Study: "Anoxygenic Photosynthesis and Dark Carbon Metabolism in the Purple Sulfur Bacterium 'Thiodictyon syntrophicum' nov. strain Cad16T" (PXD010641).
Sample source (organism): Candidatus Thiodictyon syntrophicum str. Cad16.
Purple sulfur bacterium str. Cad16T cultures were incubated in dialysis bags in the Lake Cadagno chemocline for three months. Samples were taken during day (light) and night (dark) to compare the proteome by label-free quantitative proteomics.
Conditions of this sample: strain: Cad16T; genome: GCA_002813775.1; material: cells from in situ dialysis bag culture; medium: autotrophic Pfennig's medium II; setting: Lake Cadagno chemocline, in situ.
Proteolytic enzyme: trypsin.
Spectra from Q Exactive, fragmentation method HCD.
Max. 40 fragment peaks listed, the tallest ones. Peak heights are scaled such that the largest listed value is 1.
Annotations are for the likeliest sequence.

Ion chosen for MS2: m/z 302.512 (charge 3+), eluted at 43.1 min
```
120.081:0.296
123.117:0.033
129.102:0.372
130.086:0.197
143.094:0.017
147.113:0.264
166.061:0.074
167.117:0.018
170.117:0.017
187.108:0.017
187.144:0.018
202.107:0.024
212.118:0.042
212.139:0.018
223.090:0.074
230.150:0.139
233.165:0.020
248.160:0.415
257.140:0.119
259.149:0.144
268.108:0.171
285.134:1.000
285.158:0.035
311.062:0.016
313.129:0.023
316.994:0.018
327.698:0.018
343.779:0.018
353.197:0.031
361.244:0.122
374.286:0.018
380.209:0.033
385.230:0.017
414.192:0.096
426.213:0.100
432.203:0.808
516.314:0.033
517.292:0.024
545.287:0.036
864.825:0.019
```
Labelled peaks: 147.113 -> y1 +K, 248.160 -> y2 +T, 361.244 -> y3 +I, 285.134 -> b2 +FH, 432.203 -> b3 +F, 545.287 -> b4 +L, 380.209 -> b6++ +IT, 129.102 -> y1-H2O, 130.086 -> y1-NH3, 230.150 -> y2-H2O, 414.192 -> b3-H2O, 257.140 -> a2, 517.292 -> a4, 120.081 -> imm(F)
First choice: FHFLITK
Conf.: secure
Molecular formula: C46H68N10O9; Calculated mass: 904.5171 Da; Matched intensity: 79%; Cleavages seen: 5 of 6; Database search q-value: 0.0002; Protein match: SirA family protein (THSYN_17315, A0A2K8UAU5); Taxon: Candidatus Thiodictyon; Neutral mass: 904.514 Da; Stretches of unproven order: F1-H2